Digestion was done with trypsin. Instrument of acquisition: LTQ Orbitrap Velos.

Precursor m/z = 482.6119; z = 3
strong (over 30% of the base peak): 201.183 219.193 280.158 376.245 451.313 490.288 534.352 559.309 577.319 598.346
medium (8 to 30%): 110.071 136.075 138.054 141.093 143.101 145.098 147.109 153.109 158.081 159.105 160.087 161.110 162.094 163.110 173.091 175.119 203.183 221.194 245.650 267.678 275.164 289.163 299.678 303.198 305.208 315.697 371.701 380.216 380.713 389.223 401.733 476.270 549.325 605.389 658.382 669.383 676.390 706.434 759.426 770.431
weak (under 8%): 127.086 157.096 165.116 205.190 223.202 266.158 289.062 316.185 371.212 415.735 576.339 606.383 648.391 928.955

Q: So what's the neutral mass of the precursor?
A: Using (m/z − 1.00728) × 3, the mass is 1444.814 Da.

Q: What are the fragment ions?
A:
451.313,y1+
598.346,y2+
299.678,y2++
669.383,y3+
770.431,y4+
376.245,b1+
490.288,b2+
577.319,b3+
676.390,b4+
534.352,y2-CH4SO+
267.678,y2-CH4SO++
605.389,y3-CH4SO+
706.434,y4-CH4SO+
559.309,b3-H2O+
658.382,b4-H2O+
759.426,b5-H2O+
549.325,a3+
648.391,a4+
305.208,tag ion

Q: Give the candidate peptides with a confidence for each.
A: [iTRAQ8plex]-ANSVTAM[Oxidation]K[iTRAQ8plex]
Conf.: 99%
Alternative assignments: none in contention

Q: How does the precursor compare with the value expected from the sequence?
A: With a calculated m/z of 482.6129, the error comes to -2.1 ppm.

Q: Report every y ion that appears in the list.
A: y1, y2, y3 and y4.